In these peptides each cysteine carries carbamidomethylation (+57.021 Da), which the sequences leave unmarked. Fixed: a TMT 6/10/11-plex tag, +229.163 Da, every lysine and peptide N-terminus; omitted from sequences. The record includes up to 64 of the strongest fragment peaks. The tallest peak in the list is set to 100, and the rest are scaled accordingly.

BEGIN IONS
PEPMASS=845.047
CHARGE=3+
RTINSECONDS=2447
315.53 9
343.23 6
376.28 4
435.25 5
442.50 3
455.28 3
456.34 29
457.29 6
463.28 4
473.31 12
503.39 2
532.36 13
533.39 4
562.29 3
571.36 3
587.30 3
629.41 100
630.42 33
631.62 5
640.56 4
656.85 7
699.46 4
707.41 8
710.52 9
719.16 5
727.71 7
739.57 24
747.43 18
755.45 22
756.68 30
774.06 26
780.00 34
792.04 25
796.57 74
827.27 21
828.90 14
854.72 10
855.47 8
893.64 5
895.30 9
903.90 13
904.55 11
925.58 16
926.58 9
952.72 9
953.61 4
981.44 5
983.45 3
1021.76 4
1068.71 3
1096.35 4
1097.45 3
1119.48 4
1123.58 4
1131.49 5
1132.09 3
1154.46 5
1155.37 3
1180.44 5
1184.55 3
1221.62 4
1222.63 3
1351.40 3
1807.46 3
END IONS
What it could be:
* LLPSVWS[Phospho]ESEDGAGS[Phospho]PPPYR (80%)
* LLPSVWSES[Phospho]EDGAGS[Phospho]PPPYR (15%)
Taxon: Homo sapiens
Peak identities, taking the likeliest candidate:
  315.53 y5(2+)
  343.23 b1
  435.25 y3
  442.50 y9-H3PO4(2+)
  456.34 b2
  457.29 b2 isotope
  532.36 y4
  533.39 y4 isotope
  629.41 y5
  630.42 y5 isotope
  640.56 b4
  656.85 y12(2+)
  710.52 b10-H2O(2+)
  739.57 b5
  755.45 y7-H3PO4
  756.68 b12-H3PO4(2+)
  792.04 b13-H3PO4(2+)
  796.57 b12-H2O(2+) or y6
  903.90 b15-H3PO4(2+)
  925.58 b6
  926.58 b6 isotope
  952.72 b16-H3PO4(2+)
  981.44 y9
  1123.58 b8-H3PO4
  1221.62 b8
  1222.63 b8 isotope

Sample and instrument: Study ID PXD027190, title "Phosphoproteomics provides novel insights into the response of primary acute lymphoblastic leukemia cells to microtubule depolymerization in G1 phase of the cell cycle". The sample material stems from Homo sapiens. The sample: strain: ALL-5 primary acute lymphoblastic leukemia cells; material: cells (G1 phase, elutriated); health: acute lymphoblastic leukemia; medium: Iscove's Modified Dulbecco's Medium with supplements; extract: phosphopeptide enriched (TiO2 and Fe-NTA). Protease: trypsin. The experiment used Orbitrap Fusion Lumos as its mass spectrometer. Expect fragment mass errors of up to 0.5 m/z.